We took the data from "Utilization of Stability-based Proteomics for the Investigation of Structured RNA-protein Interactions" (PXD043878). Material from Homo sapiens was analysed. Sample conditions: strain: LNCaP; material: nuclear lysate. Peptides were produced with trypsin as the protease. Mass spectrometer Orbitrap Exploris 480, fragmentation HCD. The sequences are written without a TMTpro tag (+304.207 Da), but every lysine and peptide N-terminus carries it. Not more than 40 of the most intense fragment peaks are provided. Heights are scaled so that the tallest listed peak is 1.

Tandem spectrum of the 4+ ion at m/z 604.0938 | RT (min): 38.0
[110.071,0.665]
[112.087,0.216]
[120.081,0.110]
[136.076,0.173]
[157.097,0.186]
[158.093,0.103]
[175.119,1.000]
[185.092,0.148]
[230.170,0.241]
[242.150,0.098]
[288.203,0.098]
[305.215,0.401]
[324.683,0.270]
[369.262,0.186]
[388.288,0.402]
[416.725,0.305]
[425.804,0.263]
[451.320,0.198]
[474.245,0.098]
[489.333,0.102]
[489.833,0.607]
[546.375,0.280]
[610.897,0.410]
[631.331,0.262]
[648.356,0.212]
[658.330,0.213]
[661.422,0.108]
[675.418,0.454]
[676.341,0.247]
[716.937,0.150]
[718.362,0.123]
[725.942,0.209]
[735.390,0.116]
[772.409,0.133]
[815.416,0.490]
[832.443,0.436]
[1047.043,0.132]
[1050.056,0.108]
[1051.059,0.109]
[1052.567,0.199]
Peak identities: y1 175.119, y5 648.356, y5^2+ 324.683, y6 735.390, y7 832.443, y7^2+ 416.725, b1^2+ 369.262, b2^2+ 425.804, b3^2+ 489.833, b4^2+ 546.375, b5^2+ 610.897, b6^2+ 675.418, b7^2+ 725.942, y1-NH3 158.093, y5-NH3 631.331, y7-NH3 815.416, b7-H2O^2+ 716.937, int PS-CO 157.097, int PS 185.092, int LQ 242.150, int PYGR 474.245, int PSPYGR 658.330, Imm-R-NH3 112.087, Imm-Y 136.076, whole tag 305.215
ID: KLQLEETMPSPYGRR
Reliability: very high, 99%
Modifications: only the fixed ones; Formula: C94[13C]14H179N25[15N]4O30S; Intensity explained: 71%; Bonds covered: 11 of 14; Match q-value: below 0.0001; Species: Homo sapiens